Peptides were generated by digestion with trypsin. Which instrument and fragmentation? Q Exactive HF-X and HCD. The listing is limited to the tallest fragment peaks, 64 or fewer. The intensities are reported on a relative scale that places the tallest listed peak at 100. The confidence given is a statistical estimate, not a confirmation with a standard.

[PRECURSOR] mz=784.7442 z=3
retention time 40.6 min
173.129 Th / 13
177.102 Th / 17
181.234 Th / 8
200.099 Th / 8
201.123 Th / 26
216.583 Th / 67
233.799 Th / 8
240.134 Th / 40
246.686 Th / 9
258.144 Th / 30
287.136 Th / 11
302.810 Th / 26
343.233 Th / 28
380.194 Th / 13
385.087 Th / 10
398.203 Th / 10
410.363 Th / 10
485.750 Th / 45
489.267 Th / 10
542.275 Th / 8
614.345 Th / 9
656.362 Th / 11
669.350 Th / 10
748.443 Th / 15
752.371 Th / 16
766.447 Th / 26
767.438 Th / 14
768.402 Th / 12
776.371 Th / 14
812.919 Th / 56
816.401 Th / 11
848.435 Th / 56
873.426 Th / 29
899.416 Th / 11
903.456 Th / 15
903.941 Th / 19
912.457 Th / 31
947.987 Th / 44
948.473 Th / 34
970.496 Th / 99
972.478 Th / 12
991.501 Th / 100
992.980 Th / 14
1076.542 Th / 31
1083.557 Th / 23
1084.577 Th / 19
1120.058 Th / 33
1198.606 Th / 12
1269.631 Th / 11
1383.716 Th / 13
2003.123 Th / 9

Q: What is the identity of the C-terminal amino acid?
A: Lysine, written K.

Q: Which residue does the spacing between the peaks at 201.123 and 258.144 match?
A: The observed gap, 57.021, agrees with the residue mass of glycine (G), 57.021.

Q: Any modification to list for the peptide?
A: None to report.

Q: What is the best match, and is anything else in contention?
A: LSGLSAQAGPSGKDLPGPTEERGK (high)

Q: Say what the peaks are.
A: {"173.129": "a2", "201.123": "b2", "240.134": "b3-H2O", "258.144": "b3", "287.136": "internal SAQ", "485.750": "y9²⁺", "768.402": "b9-NH3", "812.919": "y16²⁺", "848.435": "y17²⁺", "873.426": "y8", "903.456": "y18-H2O²⁺", "903.941": "y18-NH3²⁺", "912.457": "y18²⁺", "947.987": "y19²⁺", "970.496": "y9", "991.501": "y20²⁺", "1076.542": "y22²⁺", "1120.058": "y23²⁺", "1198.606": "y11", "1269.631": "b14", "1383.716": "y13"}

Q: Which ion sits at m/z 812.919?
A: The peak at m/z 812.919 is assigned to y16²⁺, which represents the last 16 residues (GPSGKDLPGPTEERGK), charge 2+.

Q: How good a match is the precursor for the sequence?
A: By calculation the m/z is 784.7433, which means an error of +1.1 ppm.